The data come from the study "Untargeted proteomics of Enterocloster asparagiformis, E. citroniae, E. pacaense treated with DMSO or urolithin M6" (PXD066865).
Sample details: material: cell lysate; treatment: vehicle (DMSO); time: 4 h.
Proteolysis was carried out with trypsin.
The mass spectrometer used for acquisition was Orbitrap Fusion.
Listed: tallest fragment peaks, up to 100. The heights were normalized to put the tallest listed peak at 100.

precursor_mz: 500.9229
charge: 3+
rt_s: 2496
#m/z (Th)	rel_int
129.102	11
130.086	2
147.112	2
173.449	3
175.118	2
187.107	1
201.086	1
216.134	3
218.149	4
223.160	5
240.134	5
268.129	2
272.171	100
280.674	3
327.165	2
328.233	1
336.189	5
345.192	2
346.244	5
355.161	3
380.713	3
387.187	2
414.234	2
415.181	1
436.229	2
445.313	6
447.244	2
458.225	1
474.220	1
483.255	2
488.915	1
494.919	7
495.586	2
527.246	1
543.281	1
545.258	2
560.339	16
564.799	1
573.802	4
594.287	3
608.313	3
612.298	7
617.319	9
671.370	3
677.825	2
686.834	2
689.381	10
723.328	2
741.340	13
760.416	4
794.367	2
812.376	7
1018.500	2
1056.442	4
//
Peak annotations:
m/z 147.112: y(1)
m/z 218.149: y(2)
m/z 346.244: y(3)
m/z 445.313: y(4)
m/z 223.160: y(4)++
m/z 560.339: y(5)
m/z 280.674: y(5)++
m/z 689.381: y(6)
m/z 345.192: y(6)++
m/z 760.416: y(7)
m/z 380.713: y(7)++
m/z 1018.500: y(9)
m/z 573.802: y(10)++
m/z 617.319: y(11)++
m/z 268.129: b(3)
m/z 355.161: b(4)
m/z 483.255: b(5)
m/z 612.298: b(6)
m/z 741.340: b(7)
m/z 812.376: b(8)
m/z 1056.442: b(10)
m/z 677.825: b(13)++
m/z 129.102: y(1)-H2O
m/z 130.086: y(1)-NH3
m/z 328.233: y(3)-H2O
m/z 671.370: y(6)-H2O
m/z 336.189: y(6)-H2O++
m/z 436.229: y(8)-H2O++
m/z 564.799: y(10)-H2O++
m/z 608.313: y(11)-H2O++
m/z 594.287: b(6)-H2O
m/z 723.328: b(7)-H2O
m/z 794.367: b(8)-H2O
m/z 240.134: a(3)
m/z 327.165: a(4)
m/z 494.919: prec-H2O+++
m/z 187.107: VS internal
m/z 201.086: EA internal
m/z 216.134: SK internal
m/z 387.187: KEE internal
m/z 414.234: DVKA internal
m/z 415.181: AEDV internal
m/z 458.225: KEEA internal
m/z 474.220: SKEE internal
Sequence: [-17.0265]-QGVSKEEAEDVKAK
Conf.: 0.99
Theoretical neutral mass: 1499.7468 Da
Bond coverage: 11 of 13
From protein: Large ribosomal subunit protein bL12 (rplL, A0ABV1D9S3)
Order not shown by the fragments: Q1-V3